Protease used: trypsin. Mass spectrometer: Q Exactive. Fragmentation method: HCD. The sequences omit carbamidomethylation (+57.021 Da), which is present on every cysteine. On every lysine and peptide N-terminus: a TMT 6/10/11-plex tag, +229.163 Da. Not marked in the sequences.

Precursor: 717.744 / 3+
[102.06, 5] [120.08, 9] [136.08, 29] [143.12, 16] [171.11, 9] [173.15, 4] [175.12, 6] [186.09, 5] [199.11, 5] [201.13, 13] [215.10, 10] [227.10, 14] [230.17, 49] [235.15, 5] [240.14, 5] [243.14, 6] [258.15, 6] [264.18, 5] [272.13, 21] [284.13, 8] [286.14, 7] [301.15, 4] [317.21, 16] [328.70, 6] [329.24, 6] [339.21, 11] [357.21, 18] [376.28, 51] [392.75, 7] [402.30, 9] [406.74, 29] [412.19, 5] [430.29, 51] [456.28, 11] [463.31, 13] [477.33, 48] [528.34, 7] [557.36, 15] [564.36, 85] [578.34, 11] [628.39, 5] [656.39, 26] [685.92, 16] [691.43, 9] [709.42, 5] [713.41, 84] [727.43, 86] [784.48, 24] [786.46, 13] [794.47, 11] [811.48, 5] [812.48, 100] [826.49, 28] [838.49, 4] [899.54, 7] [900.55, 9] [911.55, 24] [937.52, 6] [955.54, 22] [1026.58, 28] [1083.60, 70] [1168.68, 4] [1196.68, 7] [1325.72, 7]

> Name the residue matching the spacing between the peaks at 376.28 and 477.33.
The match is threonine (T): gap 101.05, residue mass 101.05.

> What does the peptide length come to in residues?
16 residues.

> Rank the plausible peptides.
SLPEGVVDGIEVYSTK 0.99

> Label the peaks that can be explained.
102.06 = imm. E; 136.08 = imm. Y; 143.12 = internal GI-28; 171.11 = internal GI; 199.11 = internal PE-28; 215.10 = internal VD; 227.10 = internal PE; 230.17 = tag ion; 243.14 = internal IE; 272.13 = internal VDG; 284.13 = internal PEG; 286.14 = internal EGV; 317.21 = b1; 376.28 = y1; 402.30 = a2; 430.29 = b2; 477.33 = y2; 564.36 = y3; 628.39 = a4; 656.39 = b4; 709.42 = y4-18; 713.41 = b5; 727.43 = y4; 784.48 = a6; 794.47 = b6-18; 812.48 = b6; 826.49 = y5; 911.55 = b7; 937.52 = y6-18; 955.54 = y6; 1026.58 = b8; 1083.60 = b9; 1196.68 = b10; 1325.72 = b11

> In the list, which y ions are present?
y1, y2, y3, y4, y5 and y6.

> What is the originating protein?
Inter-alpha-trypsin inhibitor heavy chain H3 (Itih3, Q61704, Mus musculus), residues 34 to 49.

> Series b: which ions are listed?
b1, b2, b4, b5, b6, b7, b8, b9, b10 and b11.